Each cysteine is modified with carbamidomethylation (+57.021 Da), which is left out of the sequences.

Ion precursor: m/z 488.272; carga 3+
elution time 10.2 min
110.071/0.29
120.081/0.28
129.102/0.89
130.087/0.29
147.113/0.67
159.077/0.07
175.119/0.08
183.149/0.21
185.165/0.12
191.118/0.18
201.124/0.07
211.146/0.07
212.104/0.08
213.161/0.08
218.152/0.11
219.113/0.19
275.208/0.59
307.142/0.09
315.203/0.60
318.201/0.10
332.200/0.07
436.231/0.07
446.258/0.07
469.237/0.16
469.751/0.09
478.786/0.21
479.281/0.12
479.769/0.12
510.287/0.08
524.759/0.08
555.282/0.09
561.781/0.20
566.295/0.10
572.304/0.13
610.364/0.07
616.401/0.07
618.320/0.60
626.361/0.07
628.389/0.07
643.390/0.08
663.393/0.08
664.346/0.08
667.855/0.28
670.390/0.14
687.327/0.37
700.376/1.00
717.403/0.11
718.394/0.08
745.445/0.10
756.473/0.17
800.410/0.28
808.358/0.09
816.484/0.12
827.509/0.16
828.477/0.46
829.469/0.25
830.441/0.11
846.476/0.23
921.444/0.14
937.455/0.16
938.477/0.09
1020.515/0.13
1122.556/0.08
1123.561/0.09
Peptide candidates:
#1 KVLGQHLDQEPAK 99%
PTMs: none; Elemental formula: C64H107N19O20; Calculated mass: 1461.7940 Da; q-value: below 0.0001
Ions assigned:
129.102,y1-H2O
147.113,y1
618.320,y11^2
315.203,y3
687.327,y6
110.071,Imm-H
130.087,y1-NH3
667.855,y12^2
800.410,y7
561.781,y10^2
469.237,y8^2
572.304,y5
218.152,y2
566.295,b10-NH3^2
1123.561,y10 M+1
555.282,y5-NH3
1122.556,y10
524.759,y9-NH3^2
510.287,b9^2
663.393,b6
332.200,b6^2
436.231,internal LGQH
211.146,b2-NH3
446.258,b8^2
201.124,y2-NH3

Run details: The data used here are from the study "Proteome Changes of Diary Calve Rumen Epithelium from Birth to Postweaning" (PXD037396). The sample analysed here came from Bos taurus. Sample conditions: strain: Holstein; material: rumen epithelium. Proteins were digested with trypsin. For these measurements the instrument was Q Exactive HF and fragmentation was done by HCD.